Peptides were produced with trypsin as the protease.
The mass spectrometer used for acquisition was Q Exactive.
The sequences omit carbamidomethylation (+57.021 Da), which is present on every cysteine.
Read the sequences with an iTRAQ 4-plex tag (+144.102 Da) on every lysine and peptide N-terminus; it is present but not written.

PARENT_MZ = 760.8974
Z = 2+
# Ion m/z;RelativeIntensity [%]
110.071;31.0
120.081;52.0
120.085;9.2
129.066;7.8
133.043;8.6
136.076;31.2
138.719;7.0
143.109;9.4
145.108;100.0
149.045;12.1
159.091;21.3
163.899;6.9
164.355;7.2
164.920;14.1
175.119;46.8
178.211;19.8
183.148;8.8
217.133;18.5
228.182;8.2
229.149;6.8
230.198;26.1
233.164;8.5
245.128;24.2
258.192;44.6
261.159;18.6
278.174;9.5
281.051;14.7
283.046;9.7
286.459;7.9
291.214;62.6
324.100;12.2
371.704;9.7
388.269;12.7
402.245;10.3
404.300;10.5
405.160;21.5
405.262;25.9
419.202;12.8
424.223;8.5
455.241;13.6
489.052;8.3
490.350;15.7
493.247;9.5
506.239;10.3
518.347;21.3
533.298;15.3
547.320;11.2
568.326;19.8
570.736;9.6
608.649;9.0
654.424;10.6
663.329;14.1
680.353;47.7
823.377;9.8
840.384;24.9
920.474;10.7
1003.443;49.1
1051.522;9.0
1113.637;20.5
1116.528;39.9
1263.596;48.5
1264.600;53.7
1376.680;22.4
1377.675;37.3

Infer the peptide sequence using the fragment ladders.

Since the precursor at m/z 760.8974 has charge 2+, its neutral mass is 1519.780 Da.

y ladder, starting at 19.018 for water plus a proton, read from the C-terminus:
y1 175.119: +156.101 = R
y? 680.353: +505.234 = an unresolved gap
y? 840.384: +160.031 = C(+57.02)
y? 1003.443: +163.059 = Y
y? 1116.528: +113.085 = L/I
y? 1263.596: +147.068 = F
From the final y ion to the whole peptide (MH+): 257.19 = L/I with the terminal +144.10

Series: b; read from: N-terminus; start: a proton (1.007):
b1 258.192: +257.185 = L/I with the terminal +144.10
b2 405.262: +147.070 = F
b3 518.347: +113.085 = L/I

From these steps alone: LFLYC<gap 505.234>R. L is written for L/I.

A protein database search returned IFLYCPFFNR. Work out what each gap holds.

- PFFN: calculated 505.233, observed 505.234
The peptide's calculated mass is 1519.777 Da.

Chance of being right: 99%
Peak assignments: immonium F 120.081, immonium C(cam) 133.043, immonium Y 136.076, whole tag 145.108, y1 175.119, a1 230.198, b1 258.192, CPF internal 405.160, b2 405.262, y3-17 419.202, FLY internal 424.223, a3 490.350, PFFN internal 506.239, b3 518.347, y5-17 663.329, y5 680.353, y6 840.384, b6-18 920.474, y7 1003.443, y8 1116.528, y9 1263.596, y9+i 1264.600